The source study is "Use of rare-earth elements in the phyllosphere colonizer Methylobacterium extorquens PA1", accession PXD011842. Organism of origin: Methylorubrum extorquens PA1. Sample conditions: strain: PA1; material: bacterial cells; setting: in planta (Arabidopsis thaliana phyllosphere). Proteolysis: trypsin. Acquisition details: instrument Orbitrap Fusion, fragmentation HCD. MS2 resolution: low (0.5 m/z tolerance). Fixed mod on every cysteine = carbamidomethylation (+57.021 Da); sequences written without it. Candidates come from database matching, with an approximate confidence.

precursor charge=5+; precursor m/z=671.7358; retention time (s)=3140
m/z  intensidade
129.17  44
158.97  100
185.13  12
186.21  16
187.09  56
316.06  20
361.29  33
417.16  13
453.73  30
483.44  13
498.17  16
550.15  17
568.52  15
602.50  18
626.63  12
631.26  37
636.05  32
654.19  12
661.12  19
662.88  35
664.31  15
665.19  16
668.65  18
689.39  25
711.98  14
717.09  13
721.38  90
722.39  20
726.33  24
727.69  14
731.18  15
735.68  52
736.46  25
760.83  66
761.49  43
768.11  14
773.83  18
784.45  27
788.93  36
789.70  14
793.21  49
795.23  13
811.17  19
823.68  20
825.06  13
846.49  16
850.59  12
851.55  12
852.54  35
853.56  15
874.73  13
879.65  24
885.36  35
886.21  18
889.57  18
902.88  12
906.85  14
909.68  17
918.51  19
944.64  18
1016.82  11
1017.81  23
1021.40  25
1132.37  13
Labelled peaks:
mz,ion
721.38,y7
361.29,y7^2
453.73,y9^2 +GK
1021.40,y10 +N(deam)
726.33,y14^2
795.23,y15^2 +H
823.68,y16^2 +G
944.64,y18^2 +IE
852.54,y23^3
885.36,y24^3 +V
187.09,b2 +DA
316.06,b3 +E
417.16,b4 +T
129.17,y1-H2O
1017.81,b28^3 or b18^2
722.39,y7 iso1
Likeliest peptide: DAETGEVVWKRPVIEGHMGELN(deam)GKPSTMTGK [95%]
Modifications: deamidation on N22 | Molecular formula: C144H232N40O48S2 | Theoretical neutral mass: 3353.6384 Da | Error: +1.3 ppm | Bonds covered: 12 of 30 | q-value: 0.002 | Neutral mass: 3353.643 Da